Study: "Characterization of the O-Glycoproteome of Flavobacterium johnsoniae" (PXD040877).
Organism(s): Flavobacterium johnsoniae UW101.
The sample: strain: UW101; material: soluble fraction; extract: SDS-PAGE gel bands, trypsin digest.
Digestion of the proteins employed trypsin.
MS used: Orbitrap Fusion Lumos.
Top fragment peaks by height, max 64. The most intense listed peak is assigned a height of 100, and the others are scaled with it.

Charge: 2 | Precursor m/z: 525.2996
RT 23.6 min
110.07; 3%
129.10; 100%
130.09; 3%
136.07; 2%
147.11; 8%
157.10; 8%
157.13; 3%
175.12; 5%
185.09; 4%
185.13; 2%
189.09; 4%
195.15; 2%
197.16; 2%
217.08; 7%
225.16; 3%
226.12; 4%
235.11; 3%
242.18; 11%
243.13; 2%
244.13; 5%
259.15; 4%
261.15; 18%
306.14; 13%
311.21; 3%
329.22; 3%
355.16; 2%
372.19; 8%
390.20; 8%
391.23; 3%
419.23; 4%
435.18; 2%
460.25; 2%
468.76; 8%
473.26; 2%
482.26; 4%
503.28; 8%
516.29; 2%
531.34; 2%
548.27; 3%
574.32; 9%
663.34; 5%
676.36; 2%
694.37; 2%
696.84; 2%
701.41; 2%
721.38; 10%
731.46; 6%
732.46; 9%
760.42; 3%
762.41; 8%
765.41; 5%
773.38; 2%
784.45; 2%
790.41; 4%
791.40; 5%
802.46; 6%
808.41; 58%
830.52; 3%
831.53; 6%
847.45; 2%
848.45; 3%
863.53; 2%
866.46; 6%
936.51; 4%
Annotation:
mz,ion
129.10,y1-H2O
130.09,y1-NH3
147.11,y1
157.13,AI-CO internal
185.13,AI internal
225.16,b2-NH3
235.11,SF internal
242.18,b2
243.13,IE internal
244.13,y2-NH3
261.15,y2
306.14,SFA internal
311.21,b3-H2O
329.22,b3
372.19,y3-H2O
390.20,y3
419.23,SFAI internal
460.25,y8-NH3 2+
468.76,y8 2+
503.28,y4
516.29,parent-H2O 2+
574.32,y5
721.38,y6
790.41,y7-H2O
791.40,y7-NH3
808.41,y7
936.51,y8
Proposed peptides:
1. LKSFAIENK (near certain)
Modified residues: none | Calculated monoisotopic mass: 1048.5917 Da | Precursor error: -6.7 ppm | Explained intensity: 70% | Bond coverage: 8 of 8 | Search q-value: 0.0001 | Protein's organism: Flavobacterium johnsoniae | Measured neutral mass: 1048.585 Da | Residues whose order the peaks leave open: none